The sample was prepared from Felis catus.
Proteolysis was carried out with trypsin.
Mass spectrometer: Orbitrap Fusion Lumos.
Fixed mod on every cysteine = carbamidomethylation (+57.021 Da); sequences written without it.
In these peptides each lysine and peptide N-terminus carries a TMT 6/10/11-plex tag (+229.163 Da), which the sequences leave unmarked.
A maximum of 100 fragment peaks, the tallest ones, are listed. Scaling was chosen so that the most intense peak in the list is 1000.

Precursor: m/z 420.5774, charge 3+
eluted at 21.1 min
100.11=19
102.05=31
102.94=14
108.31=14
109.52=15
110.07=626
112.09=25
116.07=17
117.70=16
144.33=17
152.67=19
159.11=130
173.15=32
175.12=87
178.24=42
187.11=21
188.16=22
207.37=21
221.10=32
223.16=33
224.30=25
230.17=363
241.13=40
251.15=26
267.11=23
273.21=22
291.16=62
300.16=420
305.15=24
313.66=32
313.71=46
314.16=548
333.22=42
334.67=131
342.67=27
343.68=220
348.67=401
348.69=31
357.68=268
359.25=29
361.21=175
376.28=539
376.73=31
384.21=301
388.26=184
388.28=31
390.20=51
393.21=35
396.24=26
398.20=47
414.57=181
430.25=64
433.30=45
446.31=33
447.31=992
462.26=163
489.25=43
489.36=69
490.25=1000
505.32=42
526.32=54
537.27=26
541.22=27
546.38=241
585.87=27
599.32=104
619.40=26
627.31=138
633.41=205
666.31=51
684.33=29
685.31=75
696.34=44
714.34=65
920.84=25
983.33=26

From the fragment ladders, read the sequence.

Precursor (3+) at m/z 420.5774: neutral mass 1258.710 Da.

From a start of water plus a proton (19.018), the y ions read from the C-terminal end:
y1 376.28: +357.26 = K(+229.16)
y2 447.31: +71.03 = A
y3 546.38: +99.07 = V
y4 633.41: +87.03 = S
Whole peptide (MH+) minus the last y ion: 626.31 = an open gap

b series, N-terminal residue first, counted from a proton (1.007):
b1 361.21: +360.20 = M with the terminal +229.16
b2 490.25: +129.04 = E
b3 627.31: +137.06 = H
b4 714.34: +87.03 = S
What is left from the last b ion to MH+ less water: 527.37 = an open gap

The sequence assigned to this spectrum is MEHSVAK, and its computed mass is 1258.711 Da.

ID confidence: almost certain
What each peak is:
- 102.05: immonium E
- 110.07: immonium H
- 159.11: internal-SV-CO
- 187.11: internal-SV
- 230.17: whole tag
- 267.11: internal-EH
- 305.15: b3-H2O++
- 314.16: b3++
- 333.22: a1
- 348.67: b4-H2O++
- 357.68: b4++
- 359.25: y1-NH3
- 361.21: b1
- 376.28: y1
- 376.73: y5-H2O++
- 398.20: b5-H2O++
- 414.57: precursor-H2O+++
- 447.31: y2
- 462.26: a2
- 490.25: b2
- 546.38: y3
- 599.32: a3
- 627.31: b3
- 633.41: y4
- 696.34: b4-H2O
- 714.34: b4